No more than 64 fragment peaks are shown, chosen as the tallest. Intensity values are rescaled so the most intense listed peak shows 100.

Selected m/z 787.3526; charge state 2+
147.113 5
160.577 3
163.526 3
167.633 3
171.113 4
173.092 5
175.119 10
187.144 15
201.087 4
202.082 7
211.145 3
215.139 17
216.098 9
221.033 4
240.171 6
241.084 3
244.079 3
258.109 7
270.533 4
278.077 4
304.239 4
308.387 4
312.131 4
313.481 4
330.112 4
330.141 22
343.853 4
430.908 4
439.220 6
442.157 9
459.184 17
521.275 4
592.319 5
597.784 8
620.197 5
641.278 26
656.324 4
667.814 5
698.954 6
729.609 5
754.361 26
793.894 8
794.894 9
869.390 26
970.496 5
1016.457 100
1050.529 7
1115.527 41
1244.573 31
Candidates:
  NSQEVFDLSDYEK (confidence 99%)
PTMs: none
Mass error: -2.4 ppm
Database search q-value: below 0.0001
Neutral mass: 1572.691 Da
Residues whose order the peaks leave open: N1-S2, S9-D10, Y11-E12
Ions assigned: 147.113 (y1), 202.082 (b2), 216.098 (int(SQ)), 258.109 (int(QE)), 312.131 (b3-H2O), 330.141 (b3), 439.220 (y3), 442.157 (b4-NH3), 459.184 (b4), 641.278 (y5), 754.361 (y6), 869.390 (y7), 1016.457 (y8), 1115.527 (y9), 1244.573 (y10)

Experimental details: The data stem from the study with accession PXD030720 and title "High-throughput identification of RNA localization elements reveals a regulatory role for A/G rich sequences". Taxon: Mus musculus. Experimental condition: material: RNA pull-down eluate from differentiated neuronal cell lysate; extract: desthiobiotinylated RNA affinity purification. Digested with trypsin. Instrument | Q Exactive HF. Note that fragments of known charge are reported as if singly charged.